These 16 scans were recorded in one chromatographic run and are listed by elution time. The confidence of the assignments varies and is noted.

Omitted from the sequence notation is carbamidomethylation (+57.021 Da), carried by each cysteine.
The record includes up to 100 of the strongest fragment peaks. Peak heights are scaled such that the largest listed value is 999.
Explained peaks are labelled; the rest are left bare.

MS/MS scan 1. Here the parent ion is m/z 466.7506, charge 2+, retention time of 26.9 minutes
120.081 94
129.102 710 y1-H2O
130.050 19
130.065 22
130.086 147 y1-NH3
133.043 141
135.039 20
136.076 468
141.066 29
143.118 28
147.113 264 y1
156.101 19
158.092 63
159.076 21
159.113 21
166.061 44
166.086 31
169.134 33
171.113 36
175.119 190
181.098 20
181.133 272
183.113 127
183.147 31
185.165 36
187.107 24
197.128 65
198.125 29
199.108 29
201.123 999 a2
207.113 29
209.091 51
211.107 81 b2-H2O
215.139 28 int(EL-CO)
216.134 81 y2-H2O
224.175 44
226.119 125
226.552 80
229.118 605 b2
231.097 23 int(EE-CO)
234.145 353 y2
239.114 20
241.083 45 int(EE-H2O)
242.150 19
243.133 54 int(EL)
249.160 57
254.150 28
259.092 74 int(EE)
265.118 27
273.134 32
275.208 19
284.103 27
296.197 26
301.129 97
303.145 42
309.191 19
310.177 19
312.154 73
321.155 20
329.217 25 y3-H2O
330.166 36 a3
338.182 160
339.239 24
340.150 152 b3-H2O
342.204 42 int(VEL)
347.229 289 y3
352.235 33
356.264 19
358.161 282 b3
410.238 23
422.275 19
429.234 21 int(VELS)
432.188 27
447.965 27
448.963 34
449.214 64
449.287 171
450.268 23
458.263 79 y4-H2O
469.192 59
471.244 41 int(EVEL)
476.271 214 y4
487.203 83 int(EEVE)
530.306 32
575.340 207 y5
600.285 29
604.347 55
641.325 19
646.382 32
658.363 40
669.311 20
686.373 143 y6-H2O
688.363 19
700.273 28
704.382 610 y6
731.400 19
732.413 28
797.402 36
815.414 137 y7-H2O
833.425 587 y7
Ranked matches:
- VEEVELSK	firm
Monoisotopic mass: 931.4862 Da
Bond coverage: 7 of 7
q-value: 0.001
Protein's organism: Fervidobacterium pennivorans
Specificity: one end was not made by the enzyme
Residues the ladder does not order: none

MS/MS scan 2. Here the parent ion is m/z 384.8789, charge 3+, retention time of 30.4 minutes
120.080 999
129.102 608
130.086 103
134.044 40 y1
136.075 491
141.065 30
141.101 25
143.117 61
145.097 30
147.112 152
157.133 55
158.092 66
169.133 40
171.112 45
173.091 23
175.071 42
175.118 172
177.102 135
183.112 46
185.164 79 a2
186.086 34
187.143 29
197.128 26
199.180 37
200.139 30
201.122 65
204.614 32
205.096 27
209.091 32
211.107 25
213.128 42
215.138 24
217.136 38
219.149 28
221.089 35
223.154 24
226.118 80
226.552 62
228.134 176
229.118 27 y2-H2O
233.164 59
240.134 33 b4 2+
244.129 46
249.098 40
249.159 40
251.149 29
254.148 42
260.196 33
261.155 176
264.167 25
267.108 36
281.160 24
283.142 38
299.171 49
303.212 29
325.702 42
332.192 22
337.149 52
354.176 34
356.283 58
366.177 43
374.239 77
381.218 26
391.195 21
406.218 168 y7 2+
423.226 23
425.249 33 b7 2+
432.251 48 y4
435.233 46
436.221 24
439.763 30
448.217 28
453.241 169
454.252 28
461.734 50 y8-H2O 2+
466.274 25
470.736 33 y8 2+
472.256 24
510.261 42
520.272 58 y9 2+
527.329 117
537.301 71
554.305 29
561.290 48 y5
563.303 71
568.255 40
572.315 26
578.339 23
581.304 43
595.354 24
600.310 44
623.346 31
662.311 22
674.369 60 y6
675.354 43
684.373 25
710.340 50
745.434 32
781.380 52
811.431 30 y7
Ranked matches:
- IVEHLEKGLD	good
Monoisotopic mass: 1151.6186 Da
Bond coverage: 8 of 9
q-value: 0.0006
Protein's organism: Fervidobacterium pennivorans
Specificity: one end was not made by the enzyme
Residues the ladder does not order: G8-L9

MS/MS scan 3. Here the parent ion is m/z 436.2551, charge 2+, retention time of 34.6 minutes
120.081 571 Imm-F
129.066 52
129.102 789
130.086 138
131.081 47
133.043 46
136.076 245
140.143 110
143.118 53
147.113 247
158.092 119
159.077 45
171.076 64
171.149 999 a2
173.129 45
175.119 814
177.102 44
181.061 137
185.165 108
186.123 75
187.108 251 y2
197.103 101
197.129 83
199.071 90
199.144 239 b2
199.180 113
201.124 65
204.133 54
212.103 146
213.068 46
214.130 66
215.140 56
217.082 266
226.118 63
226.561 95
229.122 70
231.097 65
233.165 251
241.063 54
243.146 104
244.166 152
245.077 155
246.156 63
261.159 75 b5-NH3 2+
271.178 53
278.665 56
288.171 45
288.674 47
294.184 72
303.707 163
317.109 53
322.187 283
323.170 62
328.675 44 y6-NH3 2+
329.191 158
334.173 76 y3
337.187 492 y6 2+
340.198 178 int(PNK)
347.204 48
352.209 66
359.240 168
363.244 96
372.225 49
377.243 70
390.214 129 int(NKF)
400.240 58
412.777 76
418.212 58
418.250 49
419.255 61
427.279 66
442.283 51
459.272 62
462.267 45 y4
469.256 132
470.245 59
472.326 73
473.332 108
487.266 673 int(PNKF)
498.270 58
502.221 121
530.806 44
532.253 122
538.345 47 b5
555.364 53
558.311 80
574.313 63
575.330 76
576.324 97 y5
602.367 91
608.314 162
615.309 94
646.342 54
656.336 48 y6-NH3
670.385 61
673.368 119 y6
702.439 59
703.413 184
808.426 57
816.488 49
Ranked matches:
- VVPNKFPA	tentative

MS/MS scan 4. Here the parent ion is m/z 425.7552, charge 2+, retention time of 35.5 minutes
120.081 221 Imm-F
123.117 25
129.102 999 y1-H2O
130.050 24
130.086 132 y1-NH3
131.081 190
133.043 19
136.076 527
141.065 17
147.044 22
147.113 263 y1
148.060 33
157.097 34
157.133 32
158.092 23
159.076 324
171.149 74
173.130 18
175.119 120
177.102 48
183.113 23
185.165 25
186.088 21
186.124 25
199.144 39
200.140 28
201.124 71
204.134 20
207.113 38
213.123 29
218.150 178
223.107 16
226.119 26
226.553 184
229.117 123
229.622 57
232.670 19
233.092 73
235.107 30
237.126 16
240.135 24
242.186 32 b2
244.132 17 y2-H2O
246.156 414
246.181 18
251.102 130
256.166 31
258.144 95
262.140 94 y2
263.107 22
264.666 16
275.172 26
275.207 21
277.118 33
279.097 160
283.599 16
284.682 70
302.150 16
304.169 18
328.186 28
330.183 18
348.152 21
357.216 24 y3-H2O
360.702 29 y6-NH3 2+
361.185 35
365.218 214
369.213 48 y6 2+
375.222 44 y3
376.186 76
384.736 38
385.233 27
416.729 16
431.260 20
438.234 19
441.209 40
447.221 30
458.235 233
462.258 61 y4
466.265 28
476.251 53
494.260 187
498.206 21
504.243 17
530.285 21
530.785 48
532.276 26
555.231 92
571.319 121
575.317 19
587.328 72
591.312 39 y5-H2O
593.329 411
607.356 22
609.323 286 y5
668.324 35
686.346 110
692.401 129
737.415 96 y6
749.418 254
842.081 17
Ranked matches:
- LKFSLDK	firm
Monoisotopic mass: 849.4960 Da
Bond coverage: 6 of 6
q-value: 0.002
Protein's organism: Fervidobacterium pennivorans
Specificity: one end was not made by the enzyme
Residues the ladder does not order: none

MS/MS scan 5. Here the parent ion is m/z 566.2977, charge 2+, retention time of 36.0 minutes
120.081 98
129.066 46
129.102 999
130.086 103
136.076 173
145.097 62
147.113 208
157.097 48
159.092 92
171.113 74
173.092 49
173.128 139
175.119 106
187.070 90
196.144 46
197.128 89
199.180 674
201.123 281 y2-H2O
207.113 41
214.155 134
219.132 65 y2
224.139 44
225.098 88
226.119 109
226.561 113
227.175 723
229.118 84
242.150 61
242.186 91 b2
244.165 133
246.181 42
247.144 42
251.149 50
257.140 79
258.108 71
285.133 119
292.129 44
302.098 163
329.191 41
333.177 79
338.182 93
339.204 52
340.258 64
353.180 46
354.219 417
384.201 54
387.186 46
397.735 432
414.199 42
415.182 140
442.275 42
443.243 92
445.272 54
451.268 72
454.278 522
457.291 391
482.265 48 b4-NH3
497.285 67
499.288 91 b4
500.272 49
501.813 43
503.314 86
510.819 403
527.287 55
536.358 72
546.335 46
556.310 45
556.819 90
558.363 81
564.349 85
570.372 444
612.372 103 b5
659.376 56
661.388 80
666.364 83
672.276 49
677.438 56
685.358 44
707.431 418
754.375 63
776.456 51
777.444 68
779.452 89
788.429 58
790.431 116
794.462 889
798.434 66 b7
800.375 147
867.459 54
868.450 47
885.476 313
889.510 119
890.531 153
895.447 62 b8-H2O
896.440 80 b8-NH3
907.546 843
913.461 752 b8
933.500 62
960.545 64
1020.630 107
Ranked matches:
- IKEQLGEDIS	fair

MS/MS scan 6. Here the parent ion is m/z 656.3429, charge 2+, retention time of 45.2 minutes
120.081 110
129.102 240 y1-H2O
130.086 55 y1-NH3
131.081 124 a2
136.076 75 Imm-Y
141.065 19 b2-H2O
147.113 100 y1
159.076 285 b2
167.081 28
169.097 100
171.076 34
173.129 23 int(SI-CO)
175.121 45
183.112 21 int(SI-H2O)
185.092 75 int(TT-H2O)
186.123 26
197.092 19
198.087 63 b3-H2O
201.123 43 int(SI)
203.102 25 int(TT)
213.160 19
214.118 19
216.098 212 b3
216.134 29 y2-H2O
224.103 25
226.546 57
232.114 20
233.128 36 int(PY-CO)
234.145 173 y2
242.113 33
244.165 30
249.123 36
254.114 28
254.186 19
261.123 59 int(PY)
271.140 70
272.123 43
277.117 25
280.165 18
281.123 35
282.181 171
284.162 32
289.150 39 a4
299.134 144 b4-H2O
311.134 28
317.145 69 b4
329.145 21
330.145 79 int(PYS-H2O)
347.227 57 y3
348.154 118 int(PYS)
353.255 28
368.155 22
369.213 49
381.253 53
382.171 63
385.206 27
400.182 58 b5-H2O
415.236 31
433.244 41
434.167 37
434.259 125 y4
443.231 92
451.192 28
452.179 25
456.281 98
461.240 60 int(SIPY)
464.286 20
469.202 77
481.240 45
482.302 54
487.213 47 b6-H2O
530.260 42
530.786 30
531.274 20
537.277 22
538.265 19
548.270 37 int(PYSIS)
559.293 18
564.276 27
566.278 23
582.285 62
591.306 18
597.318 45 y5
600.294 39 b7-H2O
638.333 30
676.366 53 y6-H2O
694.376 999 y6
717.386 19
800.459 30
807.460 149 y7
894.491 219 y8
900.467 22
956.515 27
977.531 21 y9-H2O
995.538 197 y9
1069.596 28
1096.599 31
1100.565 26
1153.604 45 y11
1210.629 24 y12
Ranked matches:
- TGGTTSIPYSISK	firm
Monoisotopic mass: 1310.6718 Da
Bond coverage: 12 of 12
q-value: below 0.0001
Protein's organism: Fervidobacterium pennivorans
Specificity: one end was not made by the enzyme
Residues the ladder does not order: none

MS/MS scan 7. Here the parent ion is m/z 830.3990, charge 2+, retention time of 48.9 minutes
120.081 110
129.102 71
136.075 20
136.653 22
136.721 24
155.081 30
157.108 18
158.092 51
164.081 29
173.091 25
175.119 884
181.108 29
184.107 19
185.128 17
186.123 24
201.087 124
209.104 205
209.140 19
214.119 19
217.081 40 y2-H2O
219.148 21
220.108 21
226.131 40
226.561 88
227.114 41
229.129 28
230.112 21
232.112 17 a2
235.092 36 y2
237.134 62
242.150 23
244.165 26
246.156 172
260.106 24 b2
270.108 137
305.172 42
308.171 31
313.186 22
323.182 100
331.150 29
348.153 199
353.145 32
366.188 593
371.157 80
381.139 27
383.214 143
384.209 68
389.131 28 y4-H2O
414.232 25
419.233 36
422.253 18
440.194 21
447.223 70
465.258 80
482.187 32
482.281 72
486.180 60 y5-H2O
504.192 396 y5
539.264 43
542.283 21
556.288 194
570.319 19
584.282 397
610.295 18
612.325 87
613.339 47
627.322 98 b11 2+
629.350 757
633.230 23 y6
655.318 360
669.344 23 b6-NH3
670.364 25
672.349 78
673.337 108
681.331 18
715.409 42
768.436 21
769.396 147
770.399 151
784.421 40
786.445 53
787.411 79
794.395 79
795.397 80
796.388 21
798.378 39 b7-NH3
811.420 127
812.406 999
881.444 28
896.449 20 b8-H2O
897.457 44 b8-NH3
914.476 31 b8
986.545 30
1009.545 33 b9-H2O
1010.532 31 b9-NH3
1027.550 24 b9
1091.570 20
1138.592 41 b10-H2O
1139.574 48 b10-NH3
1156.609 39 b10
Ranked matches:
- QMLNKAEVIEPGDTD	fair

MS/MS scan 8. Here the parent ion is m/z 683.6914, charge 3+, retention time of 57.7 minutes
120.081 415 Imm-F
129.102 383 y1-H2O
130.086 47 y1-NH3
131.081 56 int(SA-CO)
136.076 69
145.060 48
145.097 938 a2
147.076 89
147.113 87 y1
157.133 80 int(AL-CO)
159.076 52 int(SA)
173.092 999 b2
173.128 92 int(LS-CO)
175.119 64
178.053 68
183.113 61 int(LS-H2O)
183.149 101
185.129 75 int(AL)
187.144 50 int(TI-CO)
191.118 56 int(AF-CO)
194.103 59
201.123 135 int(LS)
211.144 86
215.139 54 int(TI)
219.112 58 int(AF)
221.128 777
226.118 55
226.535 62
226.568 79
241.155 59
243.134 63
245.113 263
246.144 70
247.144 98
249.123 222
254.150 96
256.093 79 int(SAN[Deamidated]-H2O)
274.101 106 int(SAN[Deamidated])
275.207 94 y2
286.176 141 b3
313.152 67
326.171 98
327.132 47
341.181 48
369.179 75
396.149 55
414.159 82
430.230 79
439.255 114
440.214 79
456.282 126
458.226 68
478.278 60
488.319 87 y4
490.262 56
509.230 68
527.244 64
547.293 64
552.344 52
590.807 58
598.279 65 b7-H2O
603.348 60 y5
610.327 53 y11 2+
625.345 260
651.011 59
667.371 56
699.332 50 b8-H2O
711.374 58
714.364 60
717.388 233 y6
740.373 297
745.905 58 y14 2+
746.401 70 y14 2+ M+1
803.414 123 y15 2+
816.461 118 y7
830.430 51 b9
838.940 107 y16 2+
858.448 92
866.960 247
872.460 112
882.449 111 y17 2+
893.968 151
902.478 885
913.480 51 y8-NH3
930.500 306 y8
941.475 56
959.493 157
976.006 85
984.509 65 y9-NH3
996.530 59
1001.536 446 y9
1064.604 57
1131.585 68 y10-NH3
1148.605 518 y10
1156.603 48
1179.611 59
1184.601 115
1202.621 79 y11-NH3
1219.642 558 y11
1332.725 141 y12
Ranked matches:
- TALSAN[Deamidated]GTIAFANVNDNVKK	good
Monoisotopic mass: 2048.0538 Da
Bond coverage: 16 of 19
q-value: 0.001
Protein's organism: Fervidobacterium pennivorans
Residues the ladder does not order: T1-A2, G7-T8, N17-V18

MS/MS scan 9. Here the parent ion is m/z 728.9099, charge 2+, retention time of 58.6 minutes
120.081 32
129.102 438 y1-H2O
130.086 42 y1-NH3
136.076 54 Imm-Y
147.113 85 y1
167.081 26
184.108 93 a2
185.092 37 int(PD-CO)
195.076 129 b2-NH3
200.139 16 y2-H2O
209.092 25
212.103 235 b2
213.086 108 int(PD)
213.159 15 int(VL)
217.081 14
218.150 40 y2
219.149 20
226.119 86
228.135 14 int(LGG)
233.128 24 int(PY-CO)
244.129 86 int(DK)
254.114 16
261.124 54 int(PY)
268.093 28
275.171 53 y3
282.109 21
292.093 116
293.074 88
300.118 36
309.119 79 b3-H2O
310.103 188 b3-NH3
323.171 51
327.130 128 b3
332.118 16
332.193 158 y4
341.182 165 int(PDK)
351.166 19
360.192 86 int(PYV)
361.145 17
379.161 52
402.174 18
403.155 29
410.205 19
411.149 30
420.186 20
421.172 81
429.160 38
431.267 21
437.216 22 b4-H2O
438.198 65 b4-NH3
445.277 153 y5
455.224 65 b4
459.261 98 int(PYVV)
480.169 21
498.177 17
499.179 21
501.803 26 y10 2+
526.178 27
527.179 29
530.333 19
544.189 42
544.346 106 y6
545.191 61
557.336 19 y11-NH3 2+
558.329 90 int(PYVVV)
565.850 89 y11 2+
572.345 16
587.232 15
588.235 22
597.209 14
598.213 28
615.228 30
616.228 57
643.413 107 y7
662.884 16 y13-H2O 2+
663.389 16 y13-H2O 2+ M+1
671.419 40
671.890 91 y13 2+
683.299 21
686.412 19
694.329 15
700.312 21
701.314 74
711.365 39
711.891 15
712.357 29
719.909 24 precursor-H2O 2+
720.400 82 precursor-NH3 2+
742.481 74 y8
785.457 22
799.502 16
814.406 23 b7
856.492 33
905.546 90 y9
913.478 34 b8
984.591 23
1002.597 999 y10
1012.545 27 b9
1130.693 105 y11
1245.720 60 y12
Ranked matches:
- NPDKPYVVVLGGAK	firm
Monoisotopic mass: 1455.8086 Da
Bond coverage: 13 of 13
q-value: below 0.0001
Protein's organism: Fervidobacterium pennivorans
Specificity: one end was not made by the enzyme
Residues the ladder does not order: none

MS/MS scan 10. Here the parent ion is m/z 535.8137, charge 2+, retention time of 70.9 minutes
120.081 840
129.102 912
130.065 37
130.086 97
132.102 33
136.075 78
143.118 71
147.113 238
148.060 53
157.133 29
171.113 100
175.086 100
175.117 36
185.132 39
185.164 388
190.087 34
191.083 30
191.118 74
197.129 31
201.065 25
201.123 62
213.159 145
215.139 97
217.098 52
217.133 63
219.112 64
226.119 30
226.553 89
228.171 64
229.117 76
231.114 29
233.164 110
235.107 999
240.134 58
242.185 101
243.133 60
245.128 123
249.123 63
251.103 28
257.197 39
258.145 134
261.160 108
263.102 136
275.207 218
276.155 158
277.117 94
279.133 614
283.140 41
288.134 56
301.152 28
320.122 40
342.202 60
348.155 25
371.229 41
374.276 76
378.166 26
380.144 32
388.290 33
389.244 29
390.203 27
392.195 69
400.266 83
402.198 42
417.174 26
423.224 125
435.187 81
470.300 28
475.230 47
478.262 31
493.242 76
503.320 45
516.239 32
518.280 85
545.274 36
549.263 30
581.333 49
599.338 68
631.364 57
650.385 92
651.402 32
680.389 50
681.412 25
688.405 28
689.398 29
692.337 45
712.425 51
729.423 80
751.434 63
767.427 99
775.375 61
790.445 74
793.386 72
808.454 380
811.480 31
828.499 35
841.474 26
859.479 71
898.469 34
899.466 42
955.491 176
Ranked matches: unassigned

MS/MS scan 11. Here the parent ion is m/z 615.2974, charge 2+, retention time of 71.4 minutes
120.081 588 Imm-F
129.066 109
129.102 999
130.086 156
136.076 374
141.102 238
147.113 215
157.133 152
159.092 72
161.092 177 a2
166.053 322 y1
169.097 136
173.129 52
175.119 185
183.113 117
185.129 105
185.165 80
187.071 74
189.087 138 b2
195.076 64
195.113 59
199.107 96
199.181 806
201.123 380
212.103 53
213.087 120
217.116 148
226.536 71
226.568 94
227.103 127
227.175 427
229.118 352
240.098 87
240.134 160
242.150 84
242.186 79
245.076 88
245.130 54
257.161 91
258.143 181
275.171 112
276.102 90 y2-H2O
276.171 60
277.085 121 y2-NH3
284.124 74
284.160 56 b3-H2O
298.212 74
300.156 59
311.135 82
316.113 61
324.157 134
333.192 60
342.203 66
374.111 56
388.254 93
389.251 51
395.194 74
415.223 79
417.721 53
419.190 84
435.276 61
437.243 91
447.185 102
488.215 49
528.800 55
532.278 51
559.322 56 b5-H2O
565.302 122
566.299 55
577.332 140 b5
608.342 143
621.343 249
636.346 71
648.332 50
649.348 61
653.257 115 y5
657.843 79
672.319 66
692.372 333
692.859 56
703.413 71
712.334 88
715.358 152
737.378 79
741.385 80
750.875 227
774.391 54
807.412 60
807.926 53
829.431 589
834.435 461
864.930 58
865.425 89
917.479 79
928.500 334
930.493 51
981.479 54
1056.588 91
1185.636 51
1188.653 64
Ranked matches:
- TSIKFPFDQM[Oxidation]	tentative

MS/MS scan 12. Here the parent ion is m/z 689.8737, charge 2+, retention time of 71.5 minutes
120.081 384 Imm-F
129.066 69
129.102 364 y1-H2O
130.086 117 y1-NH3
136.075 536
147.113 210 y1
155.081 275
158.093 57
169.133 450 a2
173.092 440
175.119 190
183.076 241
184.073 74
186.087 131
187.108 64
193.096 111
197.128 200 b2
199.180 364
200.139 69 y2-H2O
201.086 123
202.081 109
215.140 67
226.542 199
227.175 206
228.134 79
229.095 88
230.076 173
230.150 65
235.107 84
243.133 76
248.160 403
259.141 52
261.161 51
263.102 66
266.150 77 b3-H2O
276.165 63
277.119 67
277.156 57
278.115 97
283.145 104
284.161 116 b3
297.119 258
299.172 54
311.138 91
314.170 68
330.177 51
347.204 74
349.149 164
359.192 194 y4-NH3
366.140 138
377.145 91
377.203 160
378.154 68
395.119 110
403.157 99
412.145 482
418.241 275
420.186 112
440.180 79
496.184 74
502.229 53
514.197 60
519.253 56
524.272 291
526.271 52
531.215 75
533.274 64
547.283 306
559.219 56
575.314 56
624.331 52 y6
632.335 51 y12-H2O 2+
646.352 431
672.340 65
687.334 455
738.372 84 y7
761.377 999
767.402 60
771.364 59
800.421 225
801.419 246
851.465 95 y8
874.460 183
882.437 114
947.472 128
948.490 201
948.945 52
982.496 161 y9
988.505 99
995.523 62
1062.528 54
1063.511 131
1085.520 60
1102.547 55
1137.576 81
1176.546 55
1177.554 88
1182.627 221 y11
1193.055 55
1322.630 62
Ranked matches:
- PVSIMINTFGTAK	good
Monoisotopic mass: 1377.7326 Da
Bond coverage: 7 of 12
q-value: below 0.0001
Protein's organism: Fervidobacterium pennivorans
Residues the ladder does not order: P1-V2, T8-A12

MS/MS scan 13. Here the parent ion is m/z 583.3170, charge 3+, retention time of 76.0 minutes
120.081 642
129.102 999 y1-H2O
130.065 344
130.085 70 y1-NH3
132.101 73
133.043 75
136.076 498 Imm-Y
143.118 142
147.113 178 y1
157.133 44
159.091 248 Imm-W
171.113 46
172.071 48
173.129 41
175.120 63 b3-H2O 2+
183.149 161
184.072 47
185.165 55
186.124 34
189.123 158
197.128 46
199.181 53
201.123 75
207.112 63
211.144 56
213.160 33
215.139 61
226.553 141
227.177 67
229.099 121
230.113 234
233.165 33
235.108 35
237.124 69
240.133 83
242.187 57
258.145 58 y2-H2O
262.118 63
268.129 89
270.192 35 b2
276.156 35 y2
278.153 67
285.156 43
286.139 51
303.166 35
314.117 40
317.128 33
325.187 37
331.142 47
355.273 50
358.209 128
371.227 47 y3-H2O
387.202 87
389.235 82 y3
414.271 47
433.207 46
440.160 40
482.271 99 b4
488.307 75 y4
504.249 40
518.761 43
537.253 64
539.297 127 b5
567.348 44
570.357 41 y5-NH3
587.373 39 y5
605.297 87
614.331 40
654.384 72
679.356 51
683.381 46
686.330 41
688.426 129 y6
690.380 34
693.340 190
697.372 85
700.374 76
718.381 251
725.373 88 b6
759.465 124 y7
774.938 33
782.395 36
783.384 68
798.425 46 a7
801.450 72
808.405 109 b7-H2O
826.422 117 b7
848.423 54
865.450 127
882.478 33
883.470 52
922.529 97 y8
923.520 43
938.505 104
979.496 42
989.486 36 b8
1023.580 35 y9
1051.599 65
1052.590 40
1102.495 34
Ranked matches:
- RLPN[Deamidated]GWTYATVVLEK	firm
Monoisotopic mass: 1746.9305 Da
Bond coverage: 12 of 14
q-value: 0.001
Protein's organism: Fervidobacterium pennivorans
Residues the ladder does not order: R1-L2, P3-N4

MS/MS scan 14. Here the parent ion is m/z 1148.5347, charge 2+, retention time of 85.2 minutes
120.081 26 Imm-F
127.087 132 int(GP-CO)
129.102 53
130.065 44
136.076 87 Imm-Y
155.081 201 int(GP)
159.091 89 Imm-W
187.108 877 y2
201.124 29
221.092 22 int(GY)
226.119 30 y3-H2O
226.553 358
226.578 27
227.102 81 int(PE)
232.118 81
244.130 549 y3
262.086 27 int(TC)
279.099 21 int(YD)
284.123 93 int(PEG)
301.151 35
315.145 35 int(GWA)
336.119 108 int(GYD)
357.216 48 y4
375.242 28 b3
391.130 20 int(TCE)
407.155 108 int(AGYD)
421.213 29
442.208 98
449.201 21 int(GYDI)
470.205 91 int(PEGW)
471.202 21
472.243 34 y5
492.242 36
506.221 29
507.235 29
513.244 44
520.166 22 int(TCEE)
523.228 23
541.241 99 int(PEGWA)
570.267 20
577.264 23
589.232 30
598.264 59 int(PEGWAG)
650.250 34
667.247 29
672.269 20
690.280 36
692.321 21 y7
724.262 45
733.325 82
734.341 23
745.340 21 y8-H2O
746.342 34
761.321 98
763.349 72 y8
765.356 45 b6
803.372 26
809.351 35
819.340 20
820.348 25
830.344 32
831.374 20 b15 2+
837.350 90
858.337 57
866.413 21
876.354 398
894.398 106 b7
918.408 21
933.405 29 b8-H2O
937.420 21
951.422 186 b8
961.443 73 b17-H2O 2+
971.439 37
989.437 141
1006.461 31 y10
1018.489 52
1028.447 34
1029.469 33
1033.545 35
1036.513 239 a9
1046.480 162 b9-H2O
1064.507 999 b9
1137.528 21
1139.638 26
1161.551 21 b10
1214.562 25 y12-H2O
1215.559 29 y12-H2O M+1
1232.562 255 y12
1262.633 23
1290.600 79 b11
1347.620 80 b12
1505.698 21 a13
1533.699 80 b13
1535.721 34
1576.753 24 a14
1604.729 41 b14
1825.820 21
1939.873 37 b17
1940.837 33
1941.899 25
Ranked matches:
- KVFTCEEGIPEGWAGYDIGPA	firm
Monoisotopic mass: 2295.0518 Da
Bond coverage: 15 of 20
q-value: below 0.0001
Protein's organism: Fervidobacterium pennivorans
Specificity: one end was not made by the enzyme
Residues the ladder does not order: K1-F3, T4-E6, P20-A21

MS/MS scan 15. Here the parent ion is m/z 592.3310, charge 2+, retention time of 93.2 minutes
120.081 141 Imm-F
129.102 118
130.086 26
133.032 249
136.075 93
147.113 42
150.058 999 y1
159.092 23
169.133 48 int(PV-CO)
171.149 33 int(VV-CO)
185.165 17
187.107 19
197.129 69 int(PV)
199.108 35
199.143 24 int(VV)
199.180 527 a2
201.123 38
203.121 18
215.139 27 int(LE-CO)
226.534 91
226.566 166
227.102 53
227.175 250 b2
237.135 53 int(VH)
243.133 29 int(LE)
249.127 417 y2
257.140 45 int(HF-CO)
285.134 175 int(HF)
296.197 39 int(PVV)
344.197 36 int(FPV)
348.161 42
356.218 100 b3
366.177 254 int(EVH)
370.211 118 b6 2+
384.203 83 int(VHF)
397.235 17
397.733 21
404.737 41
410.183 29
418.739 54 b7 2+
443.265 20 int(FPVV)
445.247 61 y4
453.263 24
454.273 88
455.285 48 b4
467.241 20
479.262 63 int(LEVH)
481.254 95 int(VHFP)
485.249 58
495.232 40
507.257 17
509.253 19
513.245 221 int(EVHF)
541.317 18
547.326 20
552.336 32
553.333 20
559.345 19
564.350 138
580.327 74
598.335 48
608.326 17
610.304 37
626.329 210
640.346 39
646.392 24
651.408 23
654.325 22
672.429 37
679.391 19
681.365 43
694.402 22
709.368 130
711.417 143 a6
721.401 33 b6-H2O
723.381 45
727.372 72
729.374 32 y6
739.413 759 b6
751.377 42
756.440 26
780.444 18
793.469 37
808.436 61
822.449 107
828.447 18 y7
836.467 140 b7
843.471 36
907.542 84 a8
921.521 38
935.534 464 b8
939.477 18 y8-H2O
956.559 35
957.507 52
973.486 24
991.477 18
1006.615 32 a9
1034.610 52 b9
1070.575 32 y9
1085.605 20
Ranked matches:
- ILEVHFPVVM	firm
Monoisotopic mass: 1182.6471 Da
Bond coverage: 8 of 9
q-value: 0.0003
Protein's organism: Fervidobacterium pennivorans
Specificity: one end was not made by the enzyme
Residues the ladder does not order: H5-F6

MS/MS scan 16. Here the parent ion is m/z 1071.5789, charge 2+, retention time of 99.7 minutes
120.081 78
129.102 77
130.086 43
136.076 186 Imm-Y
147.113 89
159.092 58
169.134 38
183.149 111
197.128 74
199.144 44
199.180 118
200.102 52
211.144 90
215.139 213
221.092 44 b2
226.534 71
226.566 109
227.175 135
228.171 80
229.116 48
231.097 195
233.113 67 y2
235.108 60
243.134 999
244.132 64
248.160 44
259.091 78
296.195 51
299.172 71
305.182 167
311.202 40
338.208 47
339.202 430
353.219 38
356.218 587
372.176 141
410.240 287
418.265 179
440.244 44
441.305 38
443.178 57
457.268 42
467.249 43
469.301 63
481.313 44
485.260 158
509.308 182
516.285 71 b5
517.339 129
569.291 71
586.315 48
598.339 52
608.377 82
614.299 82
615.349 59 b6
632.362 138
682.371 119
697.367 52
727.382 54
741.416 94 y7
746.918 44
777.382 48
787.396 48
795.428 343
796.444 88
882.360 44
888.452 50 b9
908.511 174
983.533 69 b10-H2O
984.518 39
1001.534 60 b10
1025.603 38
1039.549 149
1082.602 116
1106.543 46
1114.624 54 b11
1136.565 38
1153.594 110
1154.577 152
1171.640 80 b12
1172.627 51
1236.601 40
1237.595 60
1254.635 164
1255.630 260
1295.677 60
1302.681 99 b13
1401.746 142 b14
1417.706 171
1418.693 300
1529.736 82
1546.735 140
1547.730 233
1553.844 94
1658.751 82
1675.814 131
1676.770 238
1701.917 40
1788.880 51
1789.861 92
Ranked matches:
- YGVPVVGSEIIGMVPLQAVVD	good
Monoisotopic mass: 2141.1442 Da
Bond coverage: 10 of 20
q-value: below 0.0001
Protein's organism: Fervidobacterium pennivorans
Specificity: one end was not made by the enzyme
Residues the ladder does not order: Y1-G2, V3-V5, G7-E9, P15-V19, V20-D21

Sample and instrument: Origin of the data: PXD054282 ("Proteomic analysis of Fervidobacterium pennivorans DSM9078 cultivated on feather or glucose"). Species sampled: Fervidobacterium pennivorans DSM 9078. The sample: strain: DSM 9078; genome: CP003260. Peptides were generated by digestion with trypsin. The instrument was Orbitrap Exploris 480.